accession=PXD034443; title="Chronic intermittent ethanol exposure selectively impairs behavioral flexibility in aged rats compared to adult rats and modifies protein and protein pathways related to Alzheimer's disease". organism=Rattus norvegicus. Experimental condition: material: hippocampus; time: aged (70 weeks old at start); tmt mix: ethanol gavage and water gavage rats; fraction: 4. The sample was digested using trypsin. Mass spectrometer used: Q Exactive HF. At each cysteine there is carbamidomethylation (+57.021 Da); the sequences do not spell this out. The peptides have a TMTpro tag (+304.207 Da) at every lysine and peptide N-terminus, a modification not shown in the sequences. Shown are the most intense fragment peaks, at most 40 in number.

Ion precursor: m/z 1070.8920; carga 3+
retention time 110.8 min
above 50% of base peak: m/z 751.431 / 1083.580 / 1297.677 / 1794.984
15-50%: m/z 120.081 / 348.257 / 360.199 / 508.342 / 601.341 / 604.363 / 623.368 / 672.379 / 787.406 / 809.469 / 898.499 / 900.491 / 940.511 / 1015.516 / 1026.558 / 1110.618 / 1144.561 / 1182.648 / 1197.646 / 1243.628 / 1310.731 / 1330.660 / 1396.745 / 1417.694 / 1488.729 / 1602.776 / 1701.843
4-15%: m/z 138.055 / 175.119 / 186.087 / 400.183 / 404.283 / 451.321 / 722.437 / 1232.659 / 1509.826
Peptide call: VAEFFQGVDVIVNASSVEDIDAGAIGQR
Reliability: very strong
PTMs: only the fixed ones
Theoretical neutral mass: 3209.6529 Da
Error: +0.4 ppm
Matched intensity: 74%
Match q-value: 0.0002
Protein's organism: Rattus norvegicus
Measured neutral mass: 3209.654 Da
Peaks accounted for: 120.081: imm F, 175.119: y1, 186.087: internal QG, 360.199: y3, 400.183: internal QGVD, 404.283: b1, 601.341: y6, 604.363: b3, 672.379: y7, 751.431: b4, 787.406: y8, 898.499: b5, 900.491: y9, 1015.516: y10, 1026.558: b6, 1083.580: b7, 1144.561: y11, 1182.648: b8, 1243.628: y12, 1297.677: b9, 1330.660: y13, 1396.745: b10, 1417.694: y14, 1488.729: y15, 1509.826: b11, 1602.776: y16, 1701.843: y17